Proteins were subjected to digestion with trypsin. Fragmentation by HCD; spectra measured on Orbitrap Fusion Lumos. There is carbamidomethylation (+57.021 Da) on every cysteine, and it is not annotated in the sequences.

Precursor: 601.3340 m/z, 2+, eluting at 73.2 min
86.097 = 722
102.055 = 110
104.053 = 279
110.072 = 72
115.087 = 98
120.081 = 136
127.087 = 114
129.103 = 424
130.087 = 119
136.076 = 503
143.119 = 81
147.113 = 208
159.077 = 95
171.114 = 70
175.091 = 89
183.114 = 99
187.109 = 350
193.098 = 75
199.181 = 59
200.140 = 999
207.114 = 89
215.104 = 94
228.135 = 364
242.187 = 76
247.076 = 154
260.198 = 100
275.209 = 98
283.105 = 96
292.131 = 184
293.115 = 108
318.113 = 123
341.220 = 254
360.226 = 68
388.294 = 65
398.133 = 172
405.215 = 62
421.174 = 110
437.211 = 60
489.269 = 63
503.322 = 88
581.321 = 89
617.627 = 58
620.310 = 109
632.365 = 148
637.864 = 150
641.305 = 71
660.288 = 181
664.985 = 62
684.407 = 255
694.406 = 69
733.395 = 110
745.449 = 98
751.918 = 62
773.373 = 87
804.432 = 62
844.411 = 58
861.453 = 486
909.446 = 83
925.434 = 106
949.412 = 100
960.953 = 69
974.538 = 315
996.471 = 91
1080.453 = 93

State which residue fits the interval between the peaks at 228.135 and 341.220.
The gap comes to 113.085. The residue that fits is leucine or isoleucine (L/I), residue mass 113.084.

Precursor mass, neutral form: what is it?
First m/z − 1.00728, then × 2: 1200.653 Da.

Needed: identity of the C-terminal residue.
Lysine, symbol K.

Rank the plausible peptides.
NLLGALMENVK
Assignment confidence: almost certain

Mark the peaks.
86.097 = imm L/I, 102.055 = imm E, 104.053 = imm M, 129.103 = y1-H2O, 130.087 = y1-NH3, 143.119 = internal LG-CO, 147.113 = y1, 171.114 = internal LG, 200.140 = a2, 228.135 = b2, 341.220 = b3, 360.226 = y3, 489.269 = y4, 620.310 = y5, 733.395 = y6, 804.432 = y7, 861.453 = y8, 974.538 = y9

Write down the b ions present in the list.
b2 and b3.

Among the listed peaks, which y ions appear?
y1, y3, y4, y5, y6, y7, y8 and y9.

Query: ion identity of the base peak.
At m/z 200.140: a2, corresponding to the first 2 residues (NL), charge 1+, minus CO.

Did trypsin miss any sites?
No site was missed.